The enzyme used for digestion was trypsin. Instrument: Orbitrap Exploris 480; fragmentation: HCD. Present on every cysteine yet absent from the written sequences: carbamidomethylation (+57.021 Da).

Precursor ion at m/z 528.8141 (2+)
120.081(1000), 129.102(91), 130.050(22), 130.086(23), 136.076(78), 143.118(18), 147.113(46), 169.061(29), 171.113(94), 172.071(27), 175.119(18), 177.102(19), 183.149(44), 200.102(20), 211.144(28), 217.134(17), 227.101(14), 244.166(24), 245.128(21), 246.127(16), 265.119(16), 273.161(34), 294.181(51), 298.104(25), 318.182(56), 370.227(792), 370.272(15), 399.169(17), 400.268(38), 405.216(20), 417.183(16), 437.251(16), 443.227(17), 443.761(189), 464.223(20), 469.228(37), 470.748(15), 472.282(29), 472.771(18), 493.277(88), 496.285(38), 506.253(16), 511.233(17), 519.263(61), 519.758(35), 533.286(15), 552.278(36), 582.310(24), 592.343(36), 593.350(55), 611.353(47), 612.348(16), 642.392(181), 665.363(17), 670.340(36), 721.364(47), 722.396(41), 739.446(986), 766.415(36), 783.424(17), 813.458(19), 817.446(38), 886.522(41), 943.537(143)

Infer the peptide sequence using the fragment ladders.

In neutral form, the 2+ precursor at m/z 528.8141 has a mass of 1055.614 Da.

y series, read from the C-terminus, starting from water plus a proton (19.018):
y1 147.113: +128.095 = K
y2 244.166: +97.053 = P
y3 400.268: +156.102 = R
y5 642.392: +242.124 = tentatively E + L/I, or K + N, order unknown
y6 739.446: +97.054 = P
y7 886.522: +147.076 = F
y8 943.537: +57.015 = G
Last y -> MH+ (whole peptide): 113.08 = L/I

b series, reading in from the N-terminus, initial value a proton (1.007):
b2 171.113: +170.106 = tentatively A + V, or G + L/I, order unknown
b3 318.182: +147.069 = F
b? 813.458: +495.276 = a stretch that the mass alone does not identify
From the last b ion up to MH+ less water: 225.15 = tentatively K + P, order unknown

Result: LGFP<gap 242.124>RPK, incomplete where a mass is shown. Read L as L or I.

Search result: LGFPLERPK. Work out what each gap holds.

LE weighs 242.127, for the gap of 242.124.
Calculated mass 1055.613 Da; observed 1055.614 Da.

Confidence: very high, 99%
Fragment assignments: 120.081 = imm F, 129.102 = y(1)-18, 130.086 = y(1)-17, 143.118 = a(2), 147.113 = y(1), 171.113 = b(2), 183.149 = PL-28 internal, 211.144 = PL internal, 217.134 = FP-28 internal, 244.166 = y(2), 245.128 = FP internal, 318.182 = b(3), 370.227 = y(6)^2+, 400.268 = y(3), 443.761 = y(7)^2+, 496.285 = PLER internal, 642.392 = y(5), 739.446 = y(6), 813.458 = b(7), 886.522 = y(7), 943.537 = y(8)